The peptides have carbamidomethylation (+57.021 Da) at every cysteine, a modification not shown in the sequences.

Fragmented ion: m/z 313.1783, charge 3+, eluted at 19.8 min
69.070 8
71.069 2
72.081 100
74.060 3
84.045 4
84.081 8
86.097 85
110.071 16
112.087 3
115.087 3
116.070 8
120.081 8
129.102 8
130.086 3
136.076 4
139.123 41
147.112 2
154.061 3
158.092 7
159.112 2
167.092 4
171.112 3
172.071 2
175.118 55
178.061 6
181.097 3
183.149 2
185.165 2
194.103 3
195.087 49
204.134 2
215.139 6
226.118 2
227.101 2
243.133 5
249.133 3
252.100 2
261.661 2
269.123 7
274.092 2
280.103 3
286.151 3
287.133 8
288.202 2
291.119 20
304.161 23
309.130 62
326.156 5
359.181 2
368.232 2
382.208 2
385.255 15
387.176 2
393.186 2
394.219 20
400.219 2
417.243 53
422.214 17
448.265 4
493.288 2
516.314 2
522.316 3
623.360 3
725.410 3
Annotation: 175.118 y1, 304.161 y2, 417.243 y3, 516.314 y4, 195.087 b2, 309.130 b3, 422.214 b4, 382.208 b7++, 158.092 y1-NH3, 286.151 y2-H2O, 287.133 y2-NH3, 400.219 y3-NH3, 291.119 b3-H2O, 167.092 a2, 394.219 a4, 215.139 IE-CO internal, 243.133 IE internal, 72.081 V immonium, 84.045 E-H2O immonium, 86.097 L/I immonium, 110.071 H immonium, 112.087 R-NH3 immonium
Suggested sequence: GHNIVIER (0.99)
Modified residues: none | Chemical formula: C40H68N14O12 | Calculated monoisotopic mass: 936.5141 Da | Precursor mass error: -1.1 ppm | Share of listed intensity explained: 73% | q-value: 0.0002 | Observed mass: 936.513 Da | Order taken from the database: G1-H2

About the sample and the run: The sample under study is from Schistosoma mansoni. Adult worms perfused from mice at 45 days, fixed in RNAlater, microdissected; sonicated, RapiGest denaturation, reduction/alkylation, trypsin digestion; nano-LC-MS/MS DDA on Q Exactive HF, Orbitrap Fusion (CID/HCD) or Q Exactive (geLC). Conditions of this sample: material: male posterior third (back end); time: adult, 45 days after mouse infection; sex: male. Enzyme used for proteolysis: trypsin.